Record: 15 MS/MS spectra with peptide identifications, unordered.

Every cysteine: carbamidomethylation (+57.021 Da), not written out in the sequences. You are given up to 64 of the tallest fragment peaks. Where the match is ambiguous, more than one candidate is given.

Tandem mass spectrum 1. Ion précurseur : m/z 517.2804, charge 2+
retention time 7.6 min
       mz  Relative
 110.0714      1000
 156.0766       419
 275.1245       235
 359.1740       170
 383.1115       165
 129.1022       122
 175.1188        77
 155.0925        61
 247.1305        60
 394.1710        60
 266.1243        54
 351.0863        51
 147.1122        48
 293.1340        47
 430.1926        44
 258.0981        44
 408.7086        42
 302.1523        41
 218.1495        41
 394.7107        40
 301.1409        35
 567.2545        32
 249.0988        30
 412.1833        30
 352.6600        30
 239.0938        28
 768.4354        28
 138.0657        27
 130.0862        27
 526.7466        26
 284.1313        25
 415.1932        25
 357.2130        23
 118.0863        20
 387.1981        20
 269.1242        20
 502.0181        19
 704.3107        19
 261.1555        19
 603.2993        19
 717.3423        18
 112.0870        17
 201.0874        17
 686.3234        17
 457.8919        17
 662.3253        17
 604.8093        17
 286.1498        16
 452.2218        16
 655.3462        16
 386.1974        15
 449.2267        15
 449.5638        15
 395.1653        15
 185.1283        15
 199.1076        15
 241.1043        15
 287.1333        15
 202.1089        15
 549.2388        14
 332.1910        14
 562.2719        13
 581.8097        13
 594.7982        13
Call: HQLSHNVAK
Certainty: confident
Fragment ions: 110.0714 (immonium H); 129.1022 (y1-H2O); 130.0862 (y1-NH3); 147.1122 (y1); 218.1495 (y2); 249.0988 (b2-NH3); 266.1243 (b2); 302.1523 (b5^2); 359.1740 (b6^2); 408.7086 (b7^2); 452.2218 (int. LSHN); 603.2993 (b5); 655.3462 (y6); 717.3423 (b6); 768.4354 (y7)

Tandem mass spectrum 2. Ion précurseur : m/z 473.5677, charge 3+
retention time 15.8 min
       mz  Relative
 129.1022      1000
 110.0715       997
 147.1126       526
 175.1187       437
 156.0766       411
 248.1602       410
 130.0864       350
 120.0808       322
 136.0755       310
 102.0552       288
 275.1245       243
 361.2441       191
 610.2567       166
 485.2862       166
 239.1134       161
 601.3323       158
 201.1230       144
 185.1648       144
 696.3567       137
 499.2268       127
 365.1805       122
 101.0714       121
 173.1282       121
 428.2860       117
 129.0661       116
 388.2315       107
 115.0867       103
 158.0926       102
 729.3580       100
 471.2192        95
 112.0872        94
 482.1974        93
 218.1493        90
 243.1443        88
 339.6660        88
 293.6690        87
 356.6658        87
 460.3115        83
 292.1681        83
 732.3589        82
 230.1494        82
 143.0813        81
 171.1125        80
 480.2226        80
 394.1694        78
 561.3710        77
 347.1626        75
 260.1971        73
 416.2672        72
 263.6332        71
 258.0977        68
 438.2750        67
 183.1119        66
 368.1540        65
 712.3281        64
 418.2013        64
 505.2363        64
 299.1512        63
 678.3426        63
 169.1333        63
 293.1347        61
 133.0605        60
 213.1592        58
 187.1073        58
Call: THENQIEEYKK
Certainty: confident
Fragment ions: 101.0714 (immonium Q); 102.0552 (immonium E); 110.0715 (immonium H); 129.1022 (y1-H2O); 130.0864 (y1-NH3); 136.0755 (immonium Y); 147.1126 (y1); 239.1134 (b2); 368.1540 (b3); 438.2750 (y3); 482.1974 (b4); 610.2567 (b5); 678.3426 (y5-H2O); 696.3567 (y5)

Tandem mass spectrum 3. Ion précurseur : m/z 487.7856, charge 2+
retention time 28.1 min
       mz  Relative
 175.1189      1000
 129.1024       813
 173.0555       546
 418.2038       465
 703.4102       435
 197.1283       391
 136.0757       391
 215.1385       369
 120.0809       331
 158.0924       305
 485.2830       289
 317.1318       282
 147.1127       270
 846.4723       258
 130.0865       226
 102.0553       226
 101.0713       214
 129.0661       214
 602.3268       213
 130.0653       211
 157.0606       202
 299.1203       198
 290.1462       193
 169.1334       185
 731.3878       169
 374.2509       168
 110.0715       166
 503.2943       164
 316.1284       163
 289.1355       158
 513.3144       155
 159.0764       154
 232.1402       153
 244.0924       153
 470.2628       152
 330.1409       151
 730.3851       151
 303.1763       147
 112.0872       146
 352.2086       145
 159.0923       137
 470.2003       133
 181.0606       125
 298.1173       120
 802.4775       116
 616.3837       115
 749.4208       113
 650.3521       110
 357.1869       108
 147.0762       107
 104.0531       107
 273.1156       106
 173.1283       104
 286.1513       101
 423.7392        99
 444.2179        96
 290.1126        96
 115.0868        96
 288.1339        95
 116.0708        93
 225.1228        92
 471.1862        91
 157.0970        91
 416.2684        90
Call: KPVDQFLK
Certainty: fairly confident
Fragment ions: 101.0713 (immonium Q); 120.0809 (immonium F); 129.1024 (y1-H2O); 130.0865 (y1-NH3); 147.1127 (y1); 423.7392 (y7^2); 650.3521 (y5); 749.4208 (y6); 846.4723 (y7)

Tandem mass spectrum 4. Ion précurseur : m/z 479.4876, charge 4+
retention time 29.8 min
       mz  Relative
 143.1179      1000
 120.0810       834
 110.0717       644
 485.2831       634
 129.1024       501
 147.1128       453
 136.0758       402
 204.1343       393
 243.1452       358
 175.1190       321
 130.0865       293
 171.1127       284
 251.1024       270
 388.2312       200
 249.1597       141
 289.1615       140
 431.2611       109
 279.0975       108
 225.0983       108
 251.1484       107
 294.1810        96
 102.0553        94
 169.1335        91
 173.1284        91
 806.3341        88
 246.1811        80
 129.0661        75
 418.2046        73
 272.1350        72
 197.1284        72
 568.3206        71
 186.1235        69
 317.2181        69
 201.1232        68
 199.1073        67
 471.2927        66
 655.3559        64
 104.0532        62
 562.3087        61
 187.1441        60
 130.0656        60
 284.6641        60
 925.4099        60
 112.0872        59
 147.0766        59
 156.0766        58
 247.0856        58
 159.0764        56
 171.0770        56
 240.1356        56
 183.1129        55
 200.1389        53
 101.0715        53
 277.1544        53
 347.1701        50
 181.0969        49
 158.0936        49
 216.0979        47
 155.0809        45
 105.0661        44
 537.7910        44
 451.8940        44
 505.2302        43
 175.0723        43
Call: GLDYLHSQGTSTSHGNIK
Certainty: fairly confident
Fragment ions: 101.0715 (immonium Q); 110.0717 (immonium H); 129.1024 (y1-H2O); 130.0865 (y1-NH3); 136.0758 (immonium Y); 143.1179 (a2); 147.1128 (y1); 171.1127 (b2); 284.6641 (y5^2); 431.2611 (y4); 568.3206 (y5); 655.3559 (y6)

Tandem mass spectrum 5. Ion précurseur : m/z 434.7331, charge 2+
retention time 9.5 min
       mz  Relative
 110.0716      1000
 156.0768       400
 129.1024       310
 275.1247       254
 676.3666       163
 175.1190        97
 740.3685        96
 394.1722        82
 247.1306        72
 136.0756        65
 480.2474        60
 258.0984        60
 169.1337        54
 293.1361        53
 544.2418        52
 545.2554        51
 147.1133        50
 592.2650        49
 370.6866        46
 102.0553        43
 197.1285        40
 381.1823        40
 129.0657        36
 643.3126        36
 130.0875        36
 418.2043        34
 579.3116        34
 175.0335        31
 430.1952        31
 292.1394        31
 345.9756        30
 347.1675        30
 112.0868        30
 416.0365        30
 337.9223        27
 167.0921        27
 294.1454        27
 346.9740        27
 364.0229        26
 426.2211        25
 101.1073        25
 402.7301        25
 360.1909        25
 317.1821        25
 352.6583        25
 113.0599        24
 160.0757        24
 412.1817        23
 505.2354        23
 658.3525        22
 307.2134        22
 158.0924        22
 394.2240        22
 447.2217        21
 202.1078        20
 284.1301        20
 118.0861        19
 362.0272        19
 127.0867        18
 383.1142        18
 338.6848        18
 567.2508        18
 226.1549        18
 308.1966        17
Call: KPVYSM(+15.99)K
Certainty: fairly confident
Fragment ions: 101.1073 (a1); 129.1024 (y1-H2O); 130.0875 (y1-NH3); 136.0756 (immonium Y); 147.1133 (y1); 226.1549 (b2); 294.1454 (y2); 307.2134 (b3-H2O); 308.1966 (b3-NH3); 317.1821 (y3-CH4SO); 338.6848 (y6-CH4SO^2); 370.6866 (y6^2); 381.1823 (y3); 426.2211 (precursor-NH3^2); 480.2474 (y4-CH4SO); 544.2418 (y4); 579.3116 (y5-CH4SO); 643.3126 (y5); 658.3525 (b6-CH4SO); 676.3666 (y6-CH4SO); 740.3685 (y6)

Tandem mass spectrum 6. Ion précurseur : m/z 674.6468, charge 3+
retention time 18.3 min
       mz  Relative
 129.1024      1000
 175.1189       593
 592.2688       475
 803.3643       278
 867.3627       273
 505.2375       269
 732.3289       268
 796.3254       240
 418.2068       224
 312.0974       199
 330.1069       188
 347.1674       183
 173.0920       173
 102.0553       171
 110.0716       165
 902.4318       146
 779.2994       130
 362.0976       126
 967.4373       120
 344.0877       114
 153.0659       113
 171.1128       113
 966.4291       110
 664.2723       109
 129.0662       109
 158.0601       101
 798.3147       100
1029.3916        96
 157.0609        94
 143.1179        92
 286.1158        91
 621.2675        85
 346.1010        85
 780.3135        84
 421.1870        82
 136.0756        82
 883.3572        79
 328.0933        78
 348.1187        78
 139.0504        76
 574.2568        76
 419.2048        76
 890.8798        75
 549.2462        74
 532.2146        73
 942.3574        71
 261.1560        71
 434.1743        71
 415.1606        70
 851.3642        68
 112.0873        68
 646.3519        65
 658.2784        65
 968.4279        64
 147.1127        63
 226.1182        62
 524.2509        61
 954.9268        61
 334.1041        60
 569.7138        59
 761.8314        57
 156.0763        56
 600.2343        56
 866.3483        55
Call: IKEEHKDLSYDDQCNK
Certainty: fairly confident
Fragment ions: 102.0553 (immonium E); 110.0716 (immonium H); 129.1024 (y1-H2O); 136.0756 (immonium Y); 147.1127 (y1); 261.1560 (y2); 421.1870 (y3); 532.2146 (y4-NH3); 549.2462 (y4); 664.2723 (y5); 761.8314 (y12^2); 779.2994 (y6); 890.8798 (y14^2); 942.3574 (y7); 954.9268 (y15^2); 1029.3916 (y8)

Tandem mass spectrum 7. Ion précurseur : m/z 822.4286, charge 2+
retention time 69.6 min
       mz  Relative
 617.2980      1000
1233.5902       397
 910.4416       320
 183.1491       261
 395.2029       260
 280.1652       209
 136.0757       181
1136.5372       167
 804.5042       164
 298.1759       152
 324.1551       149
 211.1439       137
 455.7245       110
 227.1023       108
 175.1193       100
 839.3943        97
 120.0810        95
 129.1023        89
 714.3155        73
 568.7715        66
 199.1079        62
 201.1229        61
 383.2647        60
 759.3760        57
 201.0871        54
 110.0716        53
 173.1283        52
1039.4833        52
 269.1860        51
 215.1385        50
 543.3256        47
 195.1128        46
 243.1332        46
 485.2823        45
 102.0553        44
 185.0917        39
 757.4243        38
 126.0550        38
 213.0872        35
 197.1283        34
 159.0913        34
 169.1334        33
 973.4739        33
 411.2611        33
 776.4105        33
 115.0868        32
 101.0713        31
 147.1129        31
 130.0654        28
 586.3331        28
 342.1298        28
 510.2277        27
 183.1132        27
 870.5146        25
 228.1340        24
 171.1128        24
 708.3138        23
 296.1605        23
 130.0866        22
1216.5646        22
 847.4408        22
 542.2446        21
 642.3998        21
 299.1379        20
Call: LSPLPPEPVGFDYGR
Certainty: confident
Fragment ions: 102.0553 (immonium E); 120.0810 (immonium F); 136.0757 (immonium Y); 169.1334 (int. PV-CO); 173.1283 (a2); 175.1193 (y1); 183.1132 (b2-H2O); 183.1491 (int. PL-CO); 185.0917 (int. SP); 195.1128 (int. PP); 197.1283 (int. PV); 199.1079 (int. PE-CO); 201.1229 (b2); 211.1439 (int. PL); 227.1023 (int. PE); 280.1652 (b3-H2O); 298.1759 (b3); 324.1551 (int. PPE); 383.2647 (a4); 395.2029 (y3); 411.2611 (b4); 455.7245 (y8^2); 510.2277 (y4); 568.7715 (y10^2); 617.2980 (y11^2); 714.3155 (y6); 910.4416 (y8); 1039.4833 (y9); 1136.5372 (y10); 1216.5646 (y11-NH3); 1233.5902 (y11)

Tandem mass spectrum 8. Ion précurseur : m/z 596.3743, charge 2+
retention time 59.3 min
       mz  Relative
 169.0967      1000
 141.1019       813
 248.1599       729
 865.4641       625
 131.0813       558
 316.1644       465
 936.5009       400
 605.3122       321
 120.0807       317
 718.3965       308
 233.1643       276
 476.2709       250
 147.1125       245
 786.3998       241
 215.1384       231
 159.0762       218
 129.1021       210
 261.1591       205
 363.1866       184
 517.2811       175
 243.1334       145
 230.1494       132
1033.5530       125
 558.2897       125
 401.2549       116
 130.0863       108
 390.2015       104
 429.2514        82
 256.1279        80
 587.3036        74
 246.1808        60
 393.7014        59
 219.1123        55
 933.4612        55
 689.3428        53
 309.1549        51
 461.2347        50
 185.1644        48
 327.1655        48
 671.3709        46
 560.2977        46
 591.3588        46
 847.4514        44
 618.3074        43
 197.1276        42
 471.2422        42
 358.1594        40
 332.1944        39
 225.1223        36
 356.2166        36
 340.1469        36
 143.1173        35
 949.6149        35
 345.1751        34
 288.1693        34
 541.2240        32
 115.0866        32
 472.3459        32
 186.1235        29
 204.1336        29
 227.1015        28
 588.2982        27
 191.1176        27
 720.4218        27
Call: EILVQHLLVK
Certainty: fairly confident
Fragment ions: 129.1021 (y1-H2O); 130.0863 (y1-NH3); 147.1125 (y1); 215.1384 (a2); 225.1223 (b2-H2O); 243.1334 (b2); 246.1808 (y2); 356.2166 (b3); 472.3459 (y4); 949.6149 (y8)

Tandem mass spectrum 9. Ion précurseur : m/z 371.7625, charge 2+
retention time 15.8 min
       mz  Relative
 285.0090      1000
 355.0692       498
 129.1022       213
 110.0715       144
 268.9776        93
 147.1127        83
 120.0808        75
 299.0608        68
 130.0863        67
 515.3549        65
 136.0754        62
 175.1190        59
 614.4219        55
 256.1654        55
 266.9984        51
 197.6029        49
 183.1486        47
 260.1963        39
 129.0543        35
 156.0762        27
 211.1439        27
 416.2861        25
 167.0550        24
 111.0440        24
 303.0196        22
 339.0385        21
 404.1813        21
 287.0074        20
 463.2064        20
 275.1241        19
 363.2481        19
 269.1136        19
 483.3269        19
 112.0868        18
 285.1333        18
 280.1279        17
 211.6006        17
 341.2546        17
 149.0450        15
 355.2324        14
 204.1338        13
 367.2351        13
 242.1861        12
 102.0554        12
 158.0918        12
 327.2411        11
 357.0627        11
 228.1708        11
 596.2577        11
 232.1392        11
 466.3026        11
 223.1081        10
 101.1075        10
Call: KVVGVIK
Certainty: fairly confident
Fragment ions: 101.1075 (a1); 129.1022 (y1-H2O); 130.0863 (y1-NH3); 147.1127 (y1); 211.1439 (b2-NH3); 228.1708 (b2); 242.1861 (y2-H2O); 260.1963 (y2); 327.2411 (b3); 341.2546 (y3-H2O); 363.2481 (precursor-NH3^2); 367.2351 (b4-NH3); 416.2861 (y4); 466.3026 (b5-NH3); 483.3269 (b5); 515.3549 (y5); 614.4219 (y6)

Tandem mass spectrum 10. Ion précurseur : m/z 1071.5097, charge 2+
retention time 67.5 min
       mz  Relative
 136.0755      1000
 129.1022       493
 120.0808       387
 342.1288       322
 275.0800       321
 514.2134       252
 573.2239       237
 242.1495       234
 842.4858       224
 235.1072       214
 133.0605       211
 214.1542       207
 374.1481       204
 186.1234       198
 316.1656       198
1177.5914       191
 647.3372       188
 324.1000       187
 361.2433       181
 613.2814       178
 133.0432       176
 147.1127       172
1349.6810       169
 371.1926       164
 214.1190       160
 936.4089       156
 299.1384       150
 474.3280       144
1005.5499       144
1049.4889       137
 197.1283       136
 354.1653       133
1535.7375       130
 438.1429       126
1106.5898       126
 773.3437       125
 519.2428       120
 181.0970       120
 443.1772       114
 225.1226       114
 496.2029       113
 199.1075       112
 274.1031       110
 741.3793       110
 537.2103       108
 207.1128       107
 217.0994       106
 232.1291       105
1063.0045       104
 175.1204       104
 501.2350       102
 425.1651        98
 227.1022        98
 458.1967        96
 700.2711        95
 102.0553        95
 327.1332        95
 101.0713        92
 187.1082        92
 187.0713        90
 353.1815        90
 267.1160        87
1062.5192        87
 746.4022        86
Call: QLEFTDIQEEYVKDEQK
Certainty: fairly confident
Fragment ions: 101.0713 (a1); 102.0553 (immonium E); 120.0808 (immonium F); 129.1022 (y1-H2O); 136.0755 (immonium Y); 147.1127 (y1); 214.1542 (a2); 225.1226 (b2-NH3); 242.1495 (b2); 353.1815 (b3-H2O); 354.1653 (b3-NH3); 371.1926 (b3); 501.2350 (b4-NH3); 519.2428 (y4); 647.3372 (y5); 746.4022 (y6); 1062.5192 (precursor-H2O^2); 1063.0045 (precursor-NH3^2)

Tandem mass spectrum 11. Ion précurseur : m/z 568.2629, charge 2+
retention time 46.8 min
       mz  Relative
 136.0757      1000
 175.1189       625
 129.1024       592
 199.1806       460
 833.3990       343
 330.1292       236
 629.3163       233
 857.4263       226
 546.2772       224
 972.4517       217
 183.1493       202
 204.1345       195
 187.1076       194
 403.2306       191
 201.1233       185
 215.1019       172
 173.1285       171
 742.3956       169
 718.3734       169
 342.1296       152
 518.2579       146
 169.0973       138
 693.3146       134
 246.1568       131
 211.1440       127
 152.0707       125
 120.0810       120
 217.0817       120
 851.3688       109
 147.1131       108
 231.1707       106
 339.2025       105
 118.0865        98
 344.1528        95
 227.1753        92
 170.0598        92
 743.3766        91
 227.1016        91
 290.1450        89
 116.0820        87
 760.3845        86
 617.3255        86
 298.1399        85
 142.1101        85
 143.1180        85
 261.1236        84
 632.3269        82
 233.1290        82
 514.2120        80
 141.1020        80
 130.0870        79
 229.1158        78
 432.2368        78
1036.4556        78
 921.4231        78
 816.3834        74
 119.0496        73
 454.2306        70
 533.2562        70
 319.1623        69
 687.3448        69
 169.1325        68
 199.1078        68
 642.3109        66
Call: VDDLM(+15.99)NWAR
Certainty: confident
Fragment ions: 175.1189 (y1); 187.1076 (a2); 215.1019 (b2); 246.1568 (y2); 330.1292 (b3); 432.2368 (y3); 546.2772 (y4); 629.3163 (y5-CH4SO); 693.3146 (y5); 742.3956 (y6-CH4SO); 857.4263 (y7-CH4SO); 921.4231 (y7); 972.4517 (y8-CH4SO); 1036.4556 (y8)

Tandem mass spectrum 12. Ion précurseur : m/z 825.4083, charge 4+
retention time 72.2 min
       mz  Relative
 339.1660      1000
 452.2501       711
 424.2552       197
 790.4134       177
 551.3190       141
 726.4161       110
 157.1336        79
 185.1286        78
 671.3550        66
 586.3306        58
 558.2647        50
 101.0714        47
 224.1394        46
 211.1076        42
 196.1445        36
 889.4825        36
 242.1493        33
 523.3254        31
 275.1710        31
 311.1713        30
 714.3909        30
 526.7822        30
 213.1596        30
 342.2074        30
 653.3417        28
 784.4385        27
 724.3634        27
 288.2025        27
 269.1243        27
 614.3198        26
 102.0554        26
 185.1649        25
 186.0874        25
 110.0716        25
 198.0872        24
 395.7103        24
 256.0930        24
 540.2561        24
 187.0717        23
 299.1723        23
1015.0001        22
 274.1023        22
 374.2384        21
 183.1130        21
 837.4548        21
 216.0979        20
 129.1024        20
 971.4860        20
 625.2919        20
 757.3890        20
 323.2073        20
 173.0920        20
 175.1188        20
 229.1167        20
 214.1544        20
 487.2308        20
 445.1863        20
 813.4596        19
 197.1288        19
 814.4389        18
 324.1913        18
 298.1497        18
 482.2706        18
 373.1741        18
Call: LAGGAGMILANTAESGEELTADSHLVPATM(+15.99)VGAK
Certainty: fairly confident
Fragment ions: 102.0554 (immonium E); 110.0716 (immonium H); 129.1024 (y1-H2O); 157.1336 (a2); 185.1286 (b2); 186.0874 (int. AGG); 214.1544 (a3); 224.1394 (b3-H2O); 242.1493 (b3); 256.0930 (int. ESG-H2O); 274.1023 (int. ESG); 275.1710 (y3); 299.1723 (b4); 374.2384 (y4); 395.7103 (y8^2); 540.2561 (b7-H2O); 653.3417 (b8-H2O); 671.3550 (b8); 726.4161 (y8-CH4SO); 757.3890 (y15^2); 784.4385 (b9); 790.4134 (y8); 889.4825 (y9); 971.4860 (y19^2); 1015.0001 (y20^2)

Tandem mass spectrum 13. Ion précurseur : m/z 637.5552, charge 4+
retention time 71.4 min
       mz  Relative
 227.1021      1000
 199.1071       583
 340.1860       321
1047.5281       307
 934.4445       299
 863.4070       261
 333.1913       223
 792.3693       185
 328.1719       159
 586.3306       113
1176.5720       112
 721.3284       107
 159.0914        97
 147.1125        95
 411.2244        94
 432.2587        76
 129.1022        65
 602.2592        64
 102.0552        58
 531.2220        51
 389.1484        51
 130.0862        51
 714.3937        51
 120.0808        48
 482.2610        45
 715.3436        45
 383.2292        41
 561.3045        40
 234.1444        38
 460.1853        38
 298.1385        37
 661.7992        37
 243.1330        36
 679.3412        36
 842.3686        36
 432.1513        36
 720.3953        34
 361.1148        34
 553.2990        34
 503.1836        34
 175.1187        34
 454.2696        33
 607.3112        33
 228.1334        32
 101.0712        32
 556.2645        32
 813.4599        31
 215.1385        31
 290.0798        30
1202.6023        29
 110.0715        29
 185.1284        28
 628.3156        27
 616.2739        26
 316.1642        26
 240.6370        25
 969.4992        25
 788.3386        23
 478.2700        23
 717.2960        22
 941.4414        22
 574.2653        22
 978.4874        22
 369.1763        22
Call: RGNPMSEQGVHEFQTEIEMLSK
Certainty: fairly confident
Fragment ions: 101.0712 (immonium Q); 102.0552 (immonium E); 110.0715 (immonium H); 120.0808 (immonium F); 129.1022 (y1-H2O); 130.0862 (y1-NH3); 147.1125 (y1); 234.1444 (y2); 328.1719 (b3); 478.2700 (y4); 556.2645 (b5); 607.3112 (y5); 661.7992 (b12^2); 720.3953 (y6)

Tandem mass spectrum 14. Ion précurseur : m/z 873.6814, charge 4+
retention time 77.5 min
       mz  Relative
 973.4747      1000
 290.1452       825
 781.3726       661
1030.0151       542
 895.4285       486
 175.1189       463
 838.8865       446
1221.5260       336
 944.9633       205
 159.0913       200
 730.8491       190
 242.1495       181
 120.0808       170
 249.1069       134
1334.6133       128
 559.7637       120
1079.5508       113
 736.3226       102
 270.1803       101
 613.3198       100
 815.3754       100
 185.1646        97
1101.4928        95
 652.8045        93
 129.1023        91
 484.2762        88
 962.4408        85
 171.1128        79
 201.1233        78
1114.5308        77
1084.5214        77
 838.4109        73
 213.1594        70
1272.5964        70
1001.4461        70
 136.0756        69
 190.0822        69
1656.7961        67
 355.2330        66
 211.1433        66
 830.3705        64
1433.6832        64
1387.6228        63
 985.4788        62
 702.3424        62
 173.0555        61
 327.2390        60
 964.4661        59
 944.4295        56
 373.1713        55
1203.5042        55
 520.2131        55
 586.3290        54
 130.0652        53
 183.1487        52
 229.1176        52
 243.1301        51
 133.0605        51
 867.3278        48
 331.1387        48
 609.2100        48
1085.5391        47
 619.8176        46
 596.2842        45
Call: AGLLEESDFGSDLVIGVIDTGVWPERPSFDDR
Certainty: confident
Fragment ions: 120.0808 (immonium F); 159.0913 (immonium W); 171.1128 (int. GL); 175.1189 (y1); 185.1646 (int. LV-CO); 201.1233 (int. DL-CO); 213.1594 (int. LV); 229.1176 (int. DL); 242.1495 (b3); 270.1803 (int. VIG); 290.1452 (y2); 327.2390 (a4); 355.2330 (b4); 373.1713 (int. GSDL); 484.2762 (b5); 559.7637 (y9^2); 613.3198 (b6); 652.8045 (y10^2); 702.3424 (y11^2); 730.8491 (y12^2); 736.3226 (y6); 781.3726 (y13^2); 815.3754 (b8); 830.3705 (y14-NH3^2); 838.8865 (y14^2); 895.4285 (y15^2); 944.4295 (b9-H2O); 944.9633 (y16^2); 962.4408 (b9); 964.4661 (y17-H2O^2); 973.4747 (y17^2); 1030.0151 (y18^2); 1079.5508 (y19^2); 1101.4928 (y9-NH3); 1221.5260 (b12); 1334.6133 (b13); 1433.6832 (b14)

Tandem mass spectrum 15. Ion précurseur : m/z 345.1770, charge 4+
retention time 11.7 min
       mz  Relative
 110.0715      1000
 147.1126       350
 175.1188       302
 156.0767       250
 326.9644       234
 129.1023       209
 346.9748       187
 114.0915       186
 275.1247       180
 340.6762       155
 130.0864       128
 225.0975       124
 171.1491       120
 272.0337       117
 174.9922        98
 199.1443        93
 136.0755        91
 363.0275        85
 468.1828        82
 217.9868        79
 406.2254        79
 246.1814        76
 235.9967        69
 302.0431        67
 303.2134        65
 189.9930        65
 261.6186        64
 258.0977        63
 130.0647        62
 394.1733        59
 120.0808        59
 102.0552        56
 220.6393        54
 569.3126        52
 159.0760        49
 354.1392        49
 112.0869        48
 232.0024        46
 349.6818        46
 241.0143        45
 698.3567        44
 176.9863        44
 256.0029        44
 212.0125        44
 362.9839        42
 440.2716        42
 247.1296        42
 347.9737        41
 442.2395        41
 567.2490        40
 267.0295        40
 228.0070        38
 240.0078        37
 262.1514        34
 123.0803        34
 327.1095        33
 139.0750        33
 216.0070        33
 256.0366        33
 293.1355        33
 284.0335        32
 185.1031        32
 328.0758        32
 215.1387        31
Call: SHENVIEEHKR
Certainty: confident
Fragment ions: 102.0552 (immonium E); 110.0715 (immonium H); 112.0869 (immonium R-NH3); 175.1188 (y1); 220.6393 (y3^2); 225.0975 (b2); 275.1247 (b5-H2O^2); 303.2134 (y2); 349.6818 (y5^2); 354.1392 (b3); 406.2254 (y6^2); 440.2716 (y3); 468.1828 (b4); 567.2490 (b5); 569.3126 (y4); 698.3567 (y5)

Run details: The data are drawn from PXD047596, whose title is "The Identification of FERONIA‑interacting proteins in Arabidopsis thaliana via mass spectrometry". Organism(s): Arabidopsis thaliana. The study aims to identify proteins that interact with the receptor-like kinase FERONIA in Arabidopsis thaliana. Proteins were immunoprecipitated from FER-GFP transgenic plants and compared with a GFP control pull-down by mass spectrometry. Proteolysis: trypsin. Spectra from Q Exactive HF-X, fragmentation method HCD.